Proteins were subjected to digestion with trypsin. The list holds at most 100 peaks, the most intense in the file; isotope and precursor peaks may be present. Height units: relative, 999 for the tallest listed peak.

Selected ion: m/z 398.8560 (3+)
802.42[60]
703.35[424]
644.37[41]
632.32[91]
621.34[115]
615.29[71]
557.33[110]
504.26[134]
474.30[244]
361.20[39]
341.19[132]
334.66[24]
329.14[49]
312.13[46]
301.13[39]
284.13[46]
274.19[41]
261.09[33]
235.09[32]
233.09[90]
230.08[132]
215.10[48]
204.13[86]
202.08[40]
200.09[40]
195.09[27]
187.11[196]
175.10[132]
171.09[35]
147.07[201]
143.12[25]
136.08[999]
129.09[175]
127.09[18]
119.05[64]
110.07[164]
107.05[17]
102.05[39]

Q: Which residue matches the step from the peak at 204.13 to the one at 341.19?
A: The distance between the peaks is 137.06, which fits the residue mass of histidine (H), 137.06.

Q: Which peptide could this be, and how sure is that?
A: YNDVAQYHGK
Posterior probability: 99%

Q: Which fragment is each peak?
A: 204.13 -> y2 | 341.19 -> y3 | 504.26 -> y4 | 632.32 -> y5 | 703.35 -> y6 | 802.42 -> y7 | 187.11 -> y2-NH3 | 615.29 -> y5-NH3 | 261.09 -> b2-NH3 | 195.09 -> internal-HG | 202.08 -> internal-ND-CO | 215.10 -> internal-DV | 230.08 -> internal-ND | 301.13 -> internal-YH | 329.14 -> internal-NDV | 110.07 -> H immonium | 136.08 -> Y immonium

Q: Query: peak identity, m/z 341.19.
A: At m/z 341.19 the ion is y3, which denotes the last 3 residues (HGK), charge 1+.

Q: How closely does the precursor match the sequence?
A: Calculation gives m/z 398.8561, hence an error of -0.3 ppm.